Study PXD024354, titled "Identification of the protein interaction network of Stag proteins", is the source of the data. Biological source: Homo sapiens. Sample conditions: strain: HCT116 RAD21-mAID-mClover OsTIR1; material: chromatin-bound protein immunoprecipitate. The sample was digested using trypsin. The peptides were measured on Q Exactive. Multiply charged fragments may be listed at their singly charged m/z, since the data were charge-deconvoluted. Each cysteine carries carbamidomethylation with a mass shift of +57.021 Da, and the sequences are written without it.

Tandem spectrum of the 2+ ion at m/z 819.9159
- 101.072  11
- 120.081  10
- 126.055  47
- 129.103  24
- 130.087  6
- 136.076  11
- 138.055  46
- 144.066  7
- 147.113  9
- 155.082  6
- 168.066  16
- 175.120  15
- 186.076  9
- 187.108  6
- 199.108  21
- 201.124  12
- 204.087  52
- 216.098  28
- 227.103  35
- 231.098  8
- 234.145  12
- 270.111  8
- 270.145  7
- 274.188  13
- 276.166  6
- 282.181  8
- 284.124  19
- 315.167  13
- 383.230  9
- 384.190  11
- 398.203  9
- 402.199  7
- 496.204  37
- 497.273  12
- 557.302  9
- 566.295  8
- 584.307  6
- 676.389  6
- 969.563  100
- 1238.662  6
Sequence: SSPEGPDPPVLTEVSK (90%)
Mods: none
Intensity explained: 33%
Cleavages seen: 5 of 15
Protein match: Histone-lysine N-methyltransferase 2A (KMT2A, Q03164)
Protein's organism: Homo sapiens
Stretches of unproven order: S1-E4, G5-D7, P8-V10, L11-V14
Peak identities: 147.113 -> y(1), 234.145 -> y(2), 676.389 -> y(6), 969.563 -> y(9), 1238.662 -> y(12), 129.103 -> y(1)-H2O, 130.087 -> y(1)-NH3, 270.111 -> int. GPD, 284.124 -> int. PEG, 496.204 -> int. PEGPD